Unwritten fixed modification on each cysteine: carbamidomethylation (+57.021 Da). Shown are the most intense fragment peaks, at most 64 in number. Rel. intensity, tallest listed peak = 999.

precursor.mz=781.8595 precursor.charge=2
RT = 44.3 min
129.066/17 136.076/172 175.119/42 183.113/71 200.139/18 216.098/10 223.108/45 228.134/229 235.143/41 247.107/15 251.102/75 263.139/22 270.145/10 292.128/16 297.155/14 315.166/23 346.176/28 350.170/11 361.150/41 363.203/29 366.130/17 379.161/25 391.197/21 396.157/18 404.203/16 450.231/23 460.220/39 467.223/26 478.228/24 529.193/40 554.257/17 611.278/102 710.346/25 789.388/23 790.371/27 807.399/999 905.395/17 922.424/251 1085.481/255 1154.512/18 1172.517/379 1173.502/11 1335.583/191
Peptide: GAVYSYDPVGSYER - secure, 99%
Modifications: none
Calculated mass: 1561.7049 Da
Backbone bonds with an ion: 11 of 13
Organism: Sordaria macrospora
Order not fixed by the main ion series: G1-A2, Y12-E13
Fragment matches: {"129.066": "b2", "136.076": "imm. Y", "175.119": "y1", "200.139": "a3", "223.108": "int(YS-CO)", "228.134": "b3", "235.143": "int(VY-CO)", "251.102": "int(YS)", "263.139": "int(VY)", "350.170": "int(VYS)", "363.203": "a4", "366.130": "int(SYD)", "391.197": "b4", "404.203": "y7(2+)", "450.231": "a5", "460.220": "b5-H2O", "467.223": "y3", "478.228": "b5", "529.193": "int(YSYD)", "554.257": "y4", "611.278": "y5", "710.346": "y6", "789.388": "y7-H2O", "790.371": "y7-NH3", "807.399": "y7", "905.395": "y8-NH3", "922.424": "y8", "1085.481": "y9", "1154.512": "y10-H2O", "1172.517": "y10", "1335.583": "y11"}

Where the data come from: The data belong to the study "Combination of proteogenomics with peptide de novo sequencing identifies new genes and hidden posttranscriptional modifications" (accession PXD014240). Taxonomy: Sordaria macrospora. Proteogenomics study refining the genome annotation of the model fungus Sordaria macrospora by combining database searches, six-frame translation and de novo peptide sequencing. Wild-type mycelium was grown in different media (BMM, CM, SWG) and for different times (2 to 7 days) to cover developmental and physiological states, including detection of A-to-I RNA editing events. Sample conditions: strain: R19027 (wild type); genotype: wild type; genome: PRJNA391581; material: mycelium; time: 7 days; medium: BMM liquid medium; method: trypsin digestion, pH 8. The peptides come from proteins digested with trypsin.